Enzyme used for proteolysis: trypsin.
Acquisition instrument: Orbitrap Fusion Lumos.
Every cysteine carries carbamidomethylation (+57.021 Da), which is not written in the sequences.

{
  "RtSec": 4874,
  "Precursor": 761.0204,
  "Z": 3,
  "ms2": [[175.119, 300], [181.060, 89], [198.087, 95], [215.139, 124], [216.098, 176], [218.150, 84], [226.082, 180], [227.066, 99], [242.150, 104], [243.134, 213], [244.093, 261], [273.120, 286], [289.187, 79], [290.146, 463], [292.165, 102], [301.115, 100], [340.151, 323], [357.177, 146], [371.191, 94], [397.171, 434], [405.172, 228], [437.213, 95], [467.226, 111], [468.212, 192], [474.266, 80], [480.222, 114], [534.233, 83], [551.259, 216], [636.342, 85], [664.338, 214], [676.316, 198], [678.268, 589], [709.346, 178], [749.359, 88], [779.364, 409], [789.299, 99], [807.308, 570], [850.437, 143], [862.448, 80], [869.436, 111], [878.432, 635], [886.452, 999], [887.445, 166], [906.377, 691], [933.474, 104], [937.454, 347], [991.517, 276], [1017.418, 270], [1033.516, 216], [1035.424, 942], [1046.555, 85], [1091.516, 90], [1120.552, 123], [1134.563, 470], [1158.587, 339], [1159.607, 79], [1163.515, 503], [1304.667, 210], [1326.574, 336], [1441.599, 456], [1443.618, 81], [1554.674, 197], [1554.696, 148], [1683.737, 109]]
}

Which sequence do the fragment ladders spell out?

The neutral mass is 2280.039 Da for the 3+ precursor at m/z 761.0204.

The y ladder begins at 19.018 (water plus a proton) and is read from the C-terminus:
y1 175.119: +156.101 = R
y2 290.146: +115.027 = D
y3 405.172: +115.026 = D
y ion 678.268: +273.096 = a gap, perhaps C(+57.02) + L/I, or S + W
y ion 807.308: +129.040 = E
y ion 906.377: +99.069 = V
y ion 1035.424: +129.047 = E
y ion 1163.515: +128.091 = K
y ion 1326.574: +163.059 = Y
y ion 1441.599: +115.025 = D
y ion 1554.696: +113.097 = L/I
y ion 1683.737: +129.041 = E
MH+ - last y ion: 597.31 = unidentified residues

The b ladder begins at 1.007 (a proton) and is read from the N-terminus:
b2 244.093: +243.086 = a gap, perhaps D + Q, or E + N, or G + W
b3 357.177: +113.084 = L/I

The complement of y 1683.737 lies 241.14 from b 357.177: a gap, perhaps L/I + Q

What the steps support is (243.086 Da)L(241.14 Da)ELDYKEVE(273.096 Da)DDR; they leave the rest open. Leu and Ile weigh the same, so both are written L.

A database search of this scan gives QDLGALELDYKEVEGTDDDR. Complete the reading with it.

- QD: calculated 243.086, observed 243.086
- GAL: calculated 241.143, observed 241.14
- GTD: calculated 273.096, observed 273.096
Whole peptide: calculated 2280.039 Da, measured 2280.039.

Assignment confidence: high
Peak annotations: y1 at 175.119, internal LE-CO at 215.139, a2 at 216.098, b2-H2O at 226.082, b2-NH3 at 227.066, internal LGA at 242.150, internal LE at 243.134, b2 at 244.093, y2-NH3 at 273.120, y2 at 290.146, internal YK at 292.165, b3-NH3 at 340.151, b3 at 357.177, internal GALE at 371.191, b4-NH3 at 397.171, y3 at 405.172, b5-H2O at 467.226, b5-NH3 at 468.212, y6 at 678.268, b7-H2O at 709.346, y7-H2O at 789.299, y7 at 807.308, y8 at 906.377, b9-H2O at 937.454, y9-H2O at 1017.418, y9 at 1035.424, y10 at 1163.515, y11 at 1326.574, y12 at 1441.599, y13 at 1554.696, y14 at 1683.737